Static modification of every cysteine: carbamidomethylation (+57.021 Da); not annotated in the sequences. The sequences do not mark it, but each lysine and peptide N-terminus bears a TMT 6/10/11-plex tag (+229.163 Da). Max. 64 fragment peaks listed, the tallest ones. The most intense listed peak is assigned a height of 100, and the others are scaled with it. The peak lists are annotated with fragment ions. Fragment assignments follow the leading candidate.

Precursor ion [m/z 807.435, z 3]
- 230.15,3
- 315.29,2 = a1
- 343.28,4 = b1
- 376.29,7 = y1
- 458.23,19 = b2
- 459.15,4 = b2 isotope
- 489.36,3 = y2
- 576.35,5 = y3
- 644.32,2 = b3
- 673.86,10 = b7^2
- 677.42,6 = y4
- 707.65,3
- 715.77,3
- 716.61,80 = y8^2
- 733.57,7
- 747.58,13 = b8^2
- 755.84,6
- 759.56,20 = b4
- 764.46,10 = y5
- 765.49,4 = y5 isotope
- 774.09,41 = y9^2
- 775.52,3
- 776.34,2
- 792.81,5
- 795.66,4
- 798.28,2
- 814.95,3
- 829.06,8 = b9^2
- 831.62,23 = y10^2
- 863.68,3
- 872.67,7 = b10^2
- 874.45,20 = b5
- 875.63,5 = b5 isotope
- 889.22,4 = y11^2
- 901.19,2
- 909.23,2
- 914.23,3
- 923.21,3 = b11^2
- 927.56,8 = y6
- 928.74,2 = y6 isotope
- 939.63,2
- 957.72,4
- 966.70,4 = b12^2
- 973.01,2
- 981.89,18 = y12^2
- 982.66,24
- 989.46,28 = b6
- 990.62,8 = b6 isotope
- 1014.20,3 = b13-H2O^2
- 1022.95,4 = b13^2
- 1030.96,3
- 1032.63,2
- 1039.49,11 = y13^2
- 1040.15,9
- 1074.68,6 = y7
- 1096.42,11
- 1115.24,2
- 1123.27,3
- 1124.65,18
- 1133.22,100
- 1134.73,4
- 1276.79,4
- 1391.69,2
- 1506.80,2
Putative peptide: IDWDDDKFYSTSLK
Conf.: 0.99
Modified residues: only the fixed ones | Elemental formula: C103[13C]12H173N20[15N]3O33 | Explained intensity: 62% | Neutral mass: 2419.283 Da | Residues whose order the peaks leave open: none

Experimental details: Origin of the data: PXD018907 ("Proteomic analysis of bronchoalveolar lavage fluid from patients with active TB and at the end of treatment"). Organism(s): Homo sapiens. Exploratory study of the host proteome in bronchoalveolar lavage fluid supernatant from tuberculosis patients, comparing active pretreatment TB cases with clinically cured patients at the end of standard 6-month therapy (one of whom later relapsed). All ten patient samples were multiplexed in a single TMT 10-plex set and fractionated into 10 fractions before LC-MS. BALF supernatant filtered, concentrated, albumin/IgG depleted, acetone precipitated, FASP trypsin digestion, TMT 10-plex labelling, pooled, C18 StageTip high-pH fractionation (10 fractions); nanoLC C18, Orbitrap Fusion Lumos, positive DDA SPS-MS3. The enzyme used for digestion was trypsin. Instrument = Orbitrap Fusion Lumos; fragmentation = CID. Expect fragment mass errors of up to 0.5 m/z.